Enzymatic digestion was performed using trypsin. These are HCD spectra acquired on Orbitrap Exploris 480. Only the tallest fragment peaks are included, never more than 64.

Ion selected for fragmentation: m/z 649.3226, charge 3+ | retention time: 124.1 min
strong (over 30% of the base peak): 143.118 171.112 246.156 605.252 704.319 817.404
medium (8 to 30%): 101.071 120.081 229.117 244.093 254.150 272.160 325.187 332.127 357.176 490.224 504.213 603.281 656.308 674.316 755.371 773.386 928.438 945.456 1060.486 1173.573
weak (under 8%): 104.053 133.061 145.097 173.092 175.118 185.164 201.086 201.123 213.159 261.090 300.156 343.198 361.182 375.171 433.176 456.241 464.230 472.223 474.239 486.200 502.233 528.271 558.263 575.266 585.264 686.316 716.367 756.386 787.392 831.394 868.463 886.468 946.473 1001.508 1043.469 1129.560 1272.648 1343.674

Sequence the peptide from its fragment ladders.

Precursor at m/z 649.3226 and 3+, hence neutral mass 1944.946 Da.

y ladder, read from the C-terminal end, beginning with water plus a proton (19.018):
y1 175.118: +156.100 = R
y2 246.156: +71.038 = A
y3 361.182: +115.026 = D
y4 490.224: +129.042 = E
y5 605.252: +115.028 = D
y6 704.319: +99.067 = V
y7 817.404: +113.085 = L/I
y8 945.456: +128.052 = Q
y9 1060.486: +115.030 = D
y10 1173.573: +113.087 = L/I
y11 1272.648: +99.075 = V
y12 1343.674: +71.026 = A
What is left from the last y ion to MH+: 602.28 = a gap, left open

b series, N-terminal end first, starting from the mass of a proton (1.007):
b2 171.112: +170.105 = a gap consistent with A + V, or G + L/I
b3 272.160: +101.048 = T
b4 343.198: +71.038 = A
b5 474.239: +131.041 = M
b6 603.281: +129.042 = E
b7 674.316: +71.035 = A
b8 773.386: +99.070 = V
b9 886.468: +113.082 = L/I
b11 1129.560: +243.092 = a gap consistent with D + Q, or E + N, or G + W

Sequence with mass gaps: {170.105}TAMEAVLDQLVDEDAR. L = Leu or Ile.

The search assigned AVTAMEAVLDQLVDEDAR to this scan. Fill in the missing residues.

Gap 170.105 -> AV (170.106)
The whole peptide comes to 1944.946 Da, against 1944.946 measured.

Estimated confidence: firm, 99%
Ions assigned: 101.071 = immonium Q | 104.053 = immonium M | 143.118 = a2 | 145.097 = int TA-CO | 171.112 = b2 | 173.092 = int TA | 175.118 = y1 | 185.164 = int VL-CO | 201.086 = int EA | 201.123 = int VT | 213.159 = int VL | 229.117 = int LD | 244.093 = int DQ | 246.156 = y2 | 254.150 = b3-H2O | 261.090 = int ME | 272.160 = b3 | 300.156 = int EAV | 325.187 = b4-H2O | 332.127 = int AME | 343.198 = b4 | 357.176 = int LDQ | 361.182 = y3 | 433.176 = int TAME | 464.230 = y8-H2O^2+ | 474.239 = b5 | 490.224 = y4 | 585.264 = b6-H2O | 603.281 = b6 | 605.252 = y5 | 656.308 = b7-H2O | 674.316 = b7 | 686.316 = y6-H2O | 704.319 = y6 | 755.371 = b8-H2O | 773.386 = b8 | 817.404 = y7 | 868.463 = b9-H2O | 886.468 = b9 | 928.438 = y8-NH3 | 945.456 = y8 | 1043.469 = y9-NH3 | 1060.486 = y9 | 1129.560 = b11 | 1173.573 = y10 | 1272.648 = y11 | 1343.674 = y12